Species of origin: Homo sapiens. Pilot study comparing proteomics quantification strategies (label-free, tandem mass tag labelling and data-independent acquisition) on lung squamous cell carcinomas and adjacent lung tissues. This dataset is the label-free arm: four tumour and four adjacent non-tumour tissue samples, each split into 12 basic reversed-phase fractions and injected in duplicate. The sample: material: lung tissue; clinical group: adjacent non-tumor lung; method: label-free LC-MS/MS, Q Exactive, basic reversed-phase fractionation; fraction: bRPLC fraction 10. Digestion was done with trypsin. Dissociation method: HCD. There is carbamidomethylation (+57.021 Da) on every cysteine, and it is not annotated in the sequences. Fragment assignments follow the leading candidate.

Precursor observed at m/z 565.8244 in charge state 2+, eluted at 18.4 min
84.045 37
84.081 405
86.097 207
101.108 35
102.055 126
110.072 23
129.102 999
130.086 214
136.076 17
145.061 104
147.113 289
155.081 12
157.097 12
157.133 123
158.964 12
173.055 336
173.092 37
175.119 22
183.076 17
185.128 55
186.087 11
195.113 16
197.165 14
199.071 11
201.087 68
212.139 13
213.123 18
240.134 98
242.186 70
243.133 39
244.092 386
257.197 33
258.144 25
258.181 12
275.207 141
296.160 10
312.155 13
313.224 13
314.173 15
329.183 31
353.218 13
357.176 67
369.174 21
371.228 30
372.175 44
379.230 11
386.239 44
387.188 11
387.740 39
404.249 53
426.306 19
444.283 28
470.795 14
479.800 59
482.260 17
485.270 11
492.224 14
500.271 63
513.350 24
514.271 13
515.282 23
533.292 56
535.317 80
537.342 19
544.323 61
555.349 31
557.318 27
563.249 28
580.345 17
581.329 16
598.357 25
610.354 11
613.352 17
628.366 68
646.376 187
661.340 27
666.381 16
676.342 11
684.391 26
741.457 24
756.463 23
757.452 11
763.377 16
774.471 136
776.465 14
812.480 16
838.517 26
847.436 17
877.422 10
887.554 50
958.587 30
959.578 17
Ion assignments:
147.113: y1
275.207: y2
404.249: y3
533.292: y4
646.376: y5
774.471: y6
387.740: y6++
887.554: y7
444.283: y7++
958.587: y8
479.800: y8++
173.055: b1
244.092: b2
357.176: b3
485.270: b4
598.357: b5
129.102: y1-H2O
130.086: y1-NH3
257.197: y2-H2O
258.181: y2-NH3
386.239: y3-H2O
515.282: y4-H2O
258.144: y4-H2O++
628.366: y5-H2O
756.463: y6-H2O
379.230: y6-NH3++
470.795: y8-H2O++
580.345: b5-H2O
581.329: b5-NH3
145.061: a1
329.183: a3
157.133: internal-AL-CO
185.128: internal-AL
242.186: internal-LK
243.133: internal-LE
313.224: internal-ALK
353.218: internal-KLE-H2O
369.174: internal-EEK-H2O
371.228: internal-KLE
372.175: internal-LEE
387.188: internal-EEK
426.306: internal-ALKL
500.271: internal-KLEE
84.045: imm. E-H2O
84.081: imm. K-NH3
86.097: imm. L/I
101.108: imm. K
102.055: imm. E
Plausible peptides:
* (carb)-EALKLEEKK	almost certain
Monoisotopic mass: 1129.6343 Da | Mass error: -0.0 ppm | Explained intensity: 83% | Backbone bonds with an ion: 8 of 8 | Source protein: Complement C3 (C3, P01024) | Position in protein: 1592-1600 | Taxon: Homo sapiens | Observed mass: 1129.634 Da | Order taken from the database: none